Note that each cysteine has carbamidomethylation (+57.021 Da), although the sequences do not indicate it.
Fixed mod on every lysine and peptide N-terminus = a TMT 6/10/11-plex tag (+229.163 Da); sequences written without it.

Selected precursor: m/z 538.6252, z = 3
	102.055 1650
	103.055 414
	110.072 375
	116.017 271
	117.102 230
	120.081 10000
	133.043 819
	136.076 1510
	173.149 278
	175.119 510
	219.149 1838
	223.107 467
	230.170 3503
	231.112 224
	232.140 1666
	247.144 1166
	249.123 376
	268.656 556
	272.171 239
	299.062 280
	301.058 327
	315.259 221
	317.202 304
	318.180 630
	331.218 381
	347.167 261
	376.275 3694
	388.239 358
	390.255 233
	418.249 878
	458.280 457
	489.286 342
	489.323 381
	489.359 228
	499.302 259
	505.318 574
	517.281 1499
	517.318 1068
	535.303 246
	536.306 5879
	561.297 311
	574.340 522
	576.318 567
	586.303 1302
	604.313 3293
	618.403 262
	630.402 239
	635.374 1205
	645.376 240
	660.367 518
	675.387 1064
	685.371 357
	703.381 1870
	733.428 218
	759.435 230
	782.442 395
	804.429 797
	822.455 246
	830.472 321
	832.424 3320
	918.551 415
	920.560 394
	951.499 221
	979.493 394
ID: TGESVEFVCK
Assignment confidence: 99%
Modifications: only the fixed ones | Chemical formula: C65[13C]8H118N14[15N]2O22S | Cleavages seen: 9 of 9 | Organism: Homo sapiens
Peaks accounted for:
Imm-E 102.06
Imm-F 120.08
Imm-C(cam) 133.04
FV-CO internal 219.15
cleaved tag 230.17
FV internal 247.14
y2++ 268.66
b1 331.22
y1 376.28
b2 388.24
a3 489.29
b3 517.28
y2 536.31
a4 576.32
b4-H2O 586.30
b4 604.31
y3 635.37
a5 675.39
b5-H2O 685.37
b5 703.38
y4 782.44
a6 804.43
b6 832.42
a7 951.50
b7 979.49

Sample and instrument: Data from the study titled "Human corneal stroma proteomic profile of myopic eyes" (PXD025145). Sample organism: Homo sapiens. Conditions of this sample: run type: fraction series; material: corneal stroma tissue (surgical lenticule); clinical group: myopia; tmt channels: low myopia (3 pools) and high myopia (3 pools); fraction: fraction 5. Proteins were proteolysed with trypsin. Acquisition details: instrument Q Exactive, fragmentation HCD.